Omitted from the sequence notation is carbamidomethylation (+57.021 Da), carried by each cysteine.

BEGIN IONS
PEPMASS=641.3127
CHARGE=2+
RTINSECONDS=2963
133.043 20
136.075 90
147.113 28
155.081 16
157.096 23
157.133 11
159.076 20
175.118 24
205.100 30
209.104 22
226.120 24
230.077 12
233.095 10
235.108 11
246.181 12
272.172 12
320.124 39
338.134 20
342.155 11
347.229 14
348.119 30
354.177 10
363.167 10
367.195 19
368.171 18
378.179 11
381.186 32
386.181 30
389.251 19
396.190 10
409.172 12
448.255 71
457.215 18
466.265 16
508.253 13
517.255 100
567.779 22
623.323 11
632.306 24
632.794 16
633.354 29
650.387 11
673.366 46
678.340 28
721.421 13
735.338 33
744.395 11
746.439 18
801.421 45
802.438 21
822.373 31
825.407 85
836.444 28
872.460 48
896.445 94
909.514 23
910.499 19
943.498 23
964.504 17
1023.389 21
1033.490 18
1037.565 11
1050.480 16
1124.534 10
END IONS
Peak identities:
175.118 → y1 +R
389.251 → y3 +LT
678.340 → y6 +SSD
825.407 → y7 +F
896.445 → y8 +A
517.255 → y9²⁺ +H
567.779 → y10²⁺ +T
386.181 → b3 +FTH
457.215 → b4 +A
508.253 → y9-H2O²⁺
368.171 → b3-H2O
632.306 → precursor-H2O²⁺
632.794 → precursor-NH3²⁺
Matches:
1. FTHAFSSDLTR	secure, 99%
Modifications: none
Formula: C57H84N16O18
Calculated mass: 1280.6149 Da
Precursor mass error: -3.2 ppm
Share of listed intensity explained: 30%
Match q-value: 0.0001
Source protein: Fructose-2,6-bisphosphatase TIGAR (Tigar, G3GUK0)
Protein's organism: Cricetulus griseus
Measured neutral mass: 1280.611 Da
Residues whose order the peaks leave open: S6-D8, L9-T10
Another precursor seems to contribute: ATAGAYIASQTVK/2 at m/z 640.84, with y1 147.113, y2 246.181, y3 347.229, y6 633.354, y7 746.439, y10 1037.565

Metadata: This one is from Cricetulus griseus. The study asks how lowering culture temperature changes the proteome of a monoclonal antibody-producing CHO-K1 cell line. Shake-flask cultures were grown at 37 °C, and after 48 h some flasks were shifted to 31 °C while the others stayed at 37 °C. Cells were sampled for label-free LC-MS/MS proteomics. Recorded for this sample: strain: CHO-K1 (monoclonal antibody producing); material: cells; medium: SFM-II; treatment: temperature shift to 31 °C. The digesting enzyme was trypsin. Acquisition details: instrument Orbitrap Eclipse, fragmentation HCD.